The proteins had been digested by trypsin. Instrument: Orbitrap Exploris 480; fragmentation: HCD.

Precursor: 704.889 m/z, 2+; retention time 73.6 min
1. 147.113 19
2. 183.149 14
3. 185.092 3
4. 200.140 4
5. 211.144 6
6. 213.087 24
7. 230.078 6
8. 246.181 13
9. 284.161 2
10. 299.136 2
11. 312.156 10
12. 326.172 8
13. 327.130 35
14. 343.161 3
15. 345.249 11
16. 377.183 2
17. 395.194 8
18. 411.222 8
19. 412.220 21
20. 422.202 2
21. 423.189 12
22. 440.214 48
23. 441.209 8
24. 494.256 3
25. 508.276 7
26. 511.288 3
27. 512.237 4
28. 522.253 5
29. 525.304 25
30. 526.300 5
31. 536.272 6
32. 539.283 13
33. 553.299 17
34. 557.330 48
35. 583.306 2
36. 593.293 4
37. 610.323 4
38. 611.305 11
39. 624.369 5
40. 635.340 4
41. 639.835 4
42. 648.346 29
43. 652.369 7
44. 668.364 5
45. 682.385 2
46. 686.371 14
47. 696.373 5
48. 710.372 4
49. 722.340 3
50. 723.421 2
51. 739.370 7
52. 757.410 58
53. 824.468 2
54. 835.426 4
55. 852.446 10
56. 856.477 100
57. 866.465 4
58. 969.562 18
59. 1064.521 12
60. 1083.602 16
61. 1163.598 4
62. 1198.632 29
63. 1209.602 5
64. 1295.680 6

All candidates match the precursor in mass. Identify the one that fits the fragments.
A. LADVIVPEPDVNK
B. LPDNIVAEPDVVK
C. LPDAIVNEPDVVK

B, i.e. LPDNIVAEPDVVK.

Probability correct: 99%
Peak identities: 147.11 (y1), 246.18 (y2), 345.25 (y3), 557.33 (y5), 686.37 (y6), 757.41 (y7), 856.48 (y8), 969.56 (y9), 1083.60 (y10), 1198.63 (y11), 1295.68 (y12), 648.35 (y12²⁺), 211.14 (b2), 326.17 (b3), 440.21 (b4), 553.30 (b5), 652.37 (b6), 852.45 (b8), 1064.52 (b10), 1163.60 (b11), 668.36 (y6-H2O), 639.84 (y12-NH3²⁺), 422.20 (b4-H2O), 423.19 (b4-NH3), 536.27 (b5-NH3), 635.34 (b6-NH3), 835.43 (b8-NH3), 183.15 (a2), 412.22 (a4), 525.30 (a5), 624.37 (a6), 696.37 (precursor-NH3²⁺), 185.09 (internal PD-CO), 213.09 (internal PD), 230.08 (internal DN), 312.16 (internal PDV), 327.13 (internal PDN), 343.16 (internal DNI), 411.22 (internal PDVV), 539.28 (internal PDNIV), 610.32 (internal PDNIVA)